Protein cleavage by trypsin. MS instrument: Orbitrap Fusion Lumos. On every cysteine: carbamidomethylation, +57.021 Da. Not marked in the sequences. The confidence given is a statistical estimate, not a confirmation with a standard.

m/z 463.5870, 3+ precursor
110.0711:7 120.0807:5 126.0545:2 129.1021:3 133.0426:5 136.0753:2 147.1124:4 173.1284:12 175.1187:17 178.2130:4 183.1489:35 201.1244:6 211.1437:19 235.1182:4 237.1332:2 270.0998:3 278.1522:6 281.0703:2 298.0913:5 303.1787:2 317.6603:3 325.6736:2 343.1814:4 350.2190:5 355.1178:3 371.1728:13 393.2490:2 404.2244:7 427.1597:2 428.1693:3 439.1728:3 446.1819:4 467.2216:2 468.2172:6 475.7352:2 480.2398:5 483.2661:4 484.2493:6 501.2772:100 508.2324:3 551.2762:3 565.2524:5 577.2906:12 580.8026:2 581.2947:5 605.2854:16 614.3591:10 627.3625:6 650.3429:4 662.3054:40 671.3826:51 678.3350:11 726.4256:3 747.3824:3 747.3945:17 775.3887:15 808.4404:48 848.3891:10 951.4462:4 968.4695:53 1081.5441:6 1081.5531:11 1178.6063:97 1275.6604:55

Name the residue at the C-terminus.
Arginine, i.e. R.

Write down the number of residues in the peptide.
12 residues long.

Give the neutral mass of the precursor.
(m/z − 1.00728) × 3 = 1387.739 Da.

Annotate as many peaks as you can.
110.0711: immonium H, 133.0426: immonium C(cam), 175.1187: y1, 183.1489: a2, 211.1437: b2, 303.1787: y2, 355.1178: int. CHG, 371.1728: int. PLC, 404.2244: y3, 475.7352: y8-H2O++, 483.2661: y4-H2O, 484.2493: y4-NH3, 501.2772: y4, 508.2324: int. PLCH, 565.2524: int. PLCHG, 580.8026: y10-H2O++, 581.2947: y10-NH3++, 605.2854: int. PPLCH, 614.3591: y5, 662.3054: int. PPLCHG, 671.3826: y6, 678.3350: int. PLCHGL, 747.3945: a7, 775.3887: b7, 808.4404: y7, 951.4462: y8-NH3, 968.4695: y8, 1081.5531: y9, 1178.6063: y10, 1275.6604: y11

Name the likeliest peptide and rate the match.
{"LPPLCHGLPTQR": 0.99}

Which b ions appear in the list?
b2 and b7.

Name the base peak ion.
m/z 501.2772 is identified as y4, representing the last 4 residues (PTQR), charge 1+.

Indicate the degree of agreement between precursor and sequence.
Error -0.2 ppm vs. calculated m/z 463.5871.